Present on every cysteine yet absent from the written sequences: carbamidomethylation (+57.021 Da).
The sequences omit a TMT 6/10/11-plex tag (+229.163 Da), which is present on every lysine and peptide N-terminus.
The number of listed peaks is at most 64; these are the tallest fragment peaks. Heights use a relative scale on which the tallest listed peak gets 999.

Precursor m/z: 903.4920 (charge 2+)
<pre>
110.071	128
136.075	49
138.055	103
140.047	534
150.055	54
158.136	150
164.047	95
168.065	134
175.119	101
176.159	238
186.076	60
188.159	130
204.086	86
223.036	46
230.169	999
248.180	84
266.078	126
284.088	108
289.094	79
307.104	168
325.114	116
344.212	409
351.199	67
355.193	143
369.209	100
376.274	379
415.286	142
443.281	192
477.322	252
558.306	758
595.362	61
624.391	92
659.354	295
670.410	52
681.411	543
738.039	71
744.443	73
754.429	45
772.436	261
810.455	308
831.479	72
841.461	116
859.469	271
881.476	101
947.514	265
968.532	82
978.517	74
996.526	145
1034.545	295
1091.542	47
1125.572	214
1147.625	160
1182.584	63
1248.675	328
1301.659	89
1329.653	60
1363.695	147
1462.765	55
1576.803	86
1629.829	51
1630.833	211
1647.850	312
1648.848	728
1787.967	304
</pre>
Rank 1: NVDTLSHEGFTK [99%]
PTMs: only the fixed ones
Theoretical neutral mass: 1804.9725 Da
Precursor mass error: -1.7 ppm
Share of listed intensity explained: 60%
Backbone bonds with an ion: 11 of 11
Taxon: Nematostella vectensis
Precursor neutral mass: 1804.969 Da
Order not shown by the fragments: none
Peak annotations: immonium H 110.071 | whole tag 230.169 | b1 344.212 | y1 376.274 | a2 415.286 | b2 443.281 | y2 477.322 | b3 558.306 | y3 624.391 | b4 659.354 | y4 681.411 | a5 744.443 | b5-H2O 754.429 | b5 772.436 | y5 810.455 | a6 831.479 | b6-H2O 841.461 | b6 859.469 | y6 947.514 | a7 968.532 | b7-H2O 978.517 | b7 996.526 | y7 1034.545 | b8 1125.572 | y8 1147.625 | b9 1182.584 | y9 1248.675 | a10 1301.659 | b10 1329.653 | y10 1363.695 | y11 1462.765

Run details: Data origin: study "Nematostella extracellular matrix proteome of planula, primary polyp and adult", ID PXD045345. The sample was obtained from Nematostella vectensis. Sample conditions: material: decellularized mesoglea (extracellular matrix). Peptides were produced with trypsin as the protease. MS used: Q Exactive.